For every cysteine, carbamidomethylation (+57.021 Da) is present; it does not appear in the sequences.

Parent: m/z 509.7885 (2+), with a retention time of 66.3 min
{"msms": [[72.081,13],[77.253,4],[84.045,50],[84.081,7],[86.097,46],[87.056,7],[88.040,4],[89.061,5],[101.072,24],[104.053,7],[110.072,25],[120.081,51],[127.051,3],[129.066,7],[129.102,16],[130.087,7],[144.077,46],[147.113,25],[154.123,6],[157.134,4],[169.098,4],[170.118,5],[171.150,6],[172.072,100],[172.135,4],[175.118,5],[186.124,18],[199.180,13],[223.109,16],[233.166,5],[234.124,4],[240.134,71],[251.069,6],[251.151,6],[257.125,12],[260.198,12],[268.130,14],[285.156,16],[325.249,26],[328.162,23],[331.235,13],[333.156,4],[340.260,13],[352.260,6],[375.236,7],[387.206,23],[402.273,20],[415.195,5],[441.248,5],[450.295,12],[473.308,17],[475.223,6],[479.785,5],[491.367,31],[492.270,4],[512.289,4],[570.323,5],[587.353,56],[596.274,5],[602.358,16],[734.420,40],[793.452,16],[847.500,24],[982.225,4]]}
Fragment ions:
y1 +K: 147.113
y2 +L: 260.198
y3 +A: 331.235
y4 +A: 402.273
y5 +A: 473.308
y6 +N: 587.353
y7 +F: 734.420
y8 +L: 847.500
b1 +(+43.01)-Q: 172.072
b2 +L: 285.156
y1-H2O: 129.102
y1-NH3: 130.087
y6-NH3: 570.323
b2-NH3: 268.130
b3-NH3: 415.195
a1: 144.077
NAA internal: 257.125
NAAA internal: 328.162
FNA internal: 333.156
Q-NH3 immonium: 84.045
K-NH3 immonium: 84.081
L/I immonium: 86.097
N immonium: 87.056
Q immonium: 101.072
F immonium: 120.081
Putative IDs:
- (+43.01)-QLFNAAALK | 99%
PTMs: carbamylation on the N-terminus; Formula: C46H75N13O13; Protein match: Zinc finger protein 646 (ZNF646, O15015); Taxon: Homo sapiens; Measured neutral mass: 1017.562 Da; Residues the ladder does not order: none

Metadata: Species sampled: Homo sapiens. Recorded for this sample: strain: U2OS; treatment: hydroxyurea; time: 2 h; extract: His10-SUMO-2 conjugate purification (denaturing). Digestion: trypsin. Fragmentation | HCD.